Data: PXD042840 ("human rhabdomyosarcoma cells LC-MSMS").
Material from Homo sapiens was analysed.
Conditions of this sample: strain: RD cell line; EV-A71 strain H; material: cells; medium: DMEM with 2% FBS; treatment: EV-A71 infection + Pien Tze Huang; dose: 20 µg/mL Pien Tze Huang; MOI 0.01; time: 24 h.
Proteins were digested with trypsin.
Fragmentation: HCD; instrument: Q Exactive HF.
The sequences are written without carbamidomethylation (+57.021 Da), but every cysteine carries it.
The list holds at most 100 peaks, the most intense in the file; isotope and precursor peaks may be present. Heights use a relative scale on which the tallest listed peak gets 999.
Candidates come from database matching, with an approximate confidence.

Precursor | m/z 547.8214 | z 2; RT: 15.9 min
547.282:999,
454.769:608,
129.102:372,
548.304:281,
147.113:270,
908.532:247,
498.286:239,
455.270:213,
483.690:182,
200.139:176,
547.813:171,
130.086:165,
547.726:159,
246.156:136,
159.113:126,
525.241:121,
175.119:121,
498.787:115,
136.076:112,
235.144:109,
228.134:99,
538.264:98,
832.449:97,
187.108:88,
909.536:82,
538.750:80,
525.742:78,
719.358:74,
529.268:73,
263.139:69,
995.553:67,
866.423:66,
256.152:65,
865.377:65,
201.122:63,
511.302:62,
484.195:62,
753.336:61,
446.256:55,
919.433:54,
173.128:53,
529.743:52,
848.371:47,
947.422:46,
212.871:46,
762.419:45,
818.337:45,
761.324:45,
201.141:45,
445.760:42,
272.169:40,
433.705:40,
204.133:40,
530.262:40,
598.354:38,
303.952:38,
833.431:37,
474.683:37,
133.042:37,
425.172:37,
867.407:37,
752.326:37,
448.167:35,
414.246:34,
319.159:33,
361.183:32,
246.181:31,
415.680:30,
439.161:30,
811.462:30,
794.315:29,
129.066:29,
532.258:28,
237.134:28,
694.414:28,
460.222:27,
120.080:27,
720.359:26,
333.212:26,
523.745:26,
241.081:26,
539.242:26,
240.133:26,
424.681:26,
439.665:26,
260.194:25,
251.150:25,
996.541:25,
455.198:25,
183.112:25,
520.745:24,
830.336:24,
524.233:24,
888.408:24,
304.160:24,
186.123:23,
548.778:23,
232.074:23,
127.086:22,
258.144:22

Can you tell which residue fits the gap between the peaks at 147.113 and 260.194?
The difference is 113.081, which corresponds to leucine or isoleucine (L/I), residue mass 113.084.

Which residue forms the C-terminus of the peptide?
Residue: lysine (K).

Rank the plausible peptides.
VSPGRPPGSIK
Confidence: high, 99%

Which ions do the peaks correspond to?
129.10 y1-H2O; 130.09 y1-NH3; 147.11 y1; 159.11 a2; 187.11 b2; 240.13 int GSI-H2O; 258.14 int GSI; 260.19 y2; 445.76 y9-H2O^2+; 446.26 y9-NH3^2+; 454.77 y9^2+; 455.27 y9^2+ 13C; 498.29 y10^2+; 498.79 y10^2+ 13C; 598.35 y6; 908.53 y9; 909.54 y9 13C; 995.55 y10

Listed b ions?
b2.

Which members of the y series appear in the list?
y1, y2, y6, y9 and y10.